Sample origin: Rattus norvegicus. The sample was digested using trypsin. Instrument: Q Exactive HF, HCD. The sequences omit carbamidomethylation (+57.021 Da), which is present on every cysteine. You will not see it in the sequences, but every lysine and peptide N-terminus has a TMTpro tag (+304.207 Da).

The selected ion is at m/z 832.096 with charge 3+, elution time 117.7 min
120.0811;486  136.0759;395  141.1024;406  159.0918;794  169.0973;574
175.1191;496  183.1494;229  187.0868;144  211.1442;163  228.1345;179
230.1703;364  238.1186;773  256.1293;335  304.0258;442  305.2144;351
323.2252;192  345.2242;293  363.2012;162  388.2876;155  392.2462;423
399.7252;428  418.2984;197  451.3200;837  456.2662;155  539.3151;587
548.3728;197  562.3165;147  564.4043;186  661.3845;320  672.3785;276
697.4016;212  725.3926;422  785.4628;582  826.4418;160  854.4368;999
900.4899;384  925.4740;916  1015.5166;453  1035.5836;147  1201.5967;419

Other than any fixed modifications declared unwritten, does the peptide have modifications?
The answer is no.

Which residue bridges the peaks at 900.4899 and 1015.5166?
The observed gap, 115.0267, agrees with the residue mass of aspartate (D), 115.0269.

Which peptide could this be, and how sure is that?
SFWEAPASLWDDINNVGLR
Confidence in the match: 0.99
Lower-ranked matches: none

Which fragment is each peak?
175.1191 y1, 345.2242 y3, 672.3785 y6, 785.4628 y7, 900.4899 y8, 1015.5166 y9, 1201.5967 y10, 392.2462 b1, 539.3151 b2, 725.3926 b3, 854.4368 b4, 925.4740 b5, 697.4016 a3, 826.4418 a4, 141.1024 internal AP-CO, 169.0973 internal AP, 228.1345 internal IN, 238.1186 internal PAS-H2O, 256.1293 internal PAS, 120.0811 immonium F, 159.0918 immonium W, 305.2144 cleaved tag

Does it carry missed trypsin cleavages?
None were missed.